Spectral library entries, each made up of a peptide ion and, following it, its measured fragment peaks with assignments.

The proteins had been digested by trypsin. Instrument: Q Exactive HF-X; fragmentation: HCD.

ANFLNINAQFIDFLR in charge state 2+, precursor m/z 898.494
(120.082;44) = F immonium
(159.094;26)
(175.121;21) = y1+
(186.089;91) = b2+
(187.146;16)
(200.142;14)
(212.106;15)
(215.142;17)
(243.115;13)
(246.247;38)
(247.140;12)
(252.284;13)
(298.219;15)
(300.921;100)
(300.962;37)
(333.160;95) = b3+
(372.125;13)
(418.256;29)
(418.323;34)
(435.276;24) = y3+
(440.335;13)
(482.252;26)
(497.357;17)
(524.351;20)
(525.354;35)
(550.303;25) = y4+
(560.293;16) = b5+
(613.342;35)
(638.436;23)
(706.415;15)
(810.455;20) = y6+
(938.519;26) = y7+
(961.596;17)
(1009.549;41) = y8+
(1123.598;76) = y9+
(1167.564;16)
(1236.677;22) = y10+
(1237.685;25) = y10+ 13C
(1238.670;15)
(1350.731;39) = y11+
(1351.724;43) = y11+ 13C
Confidence: 0.99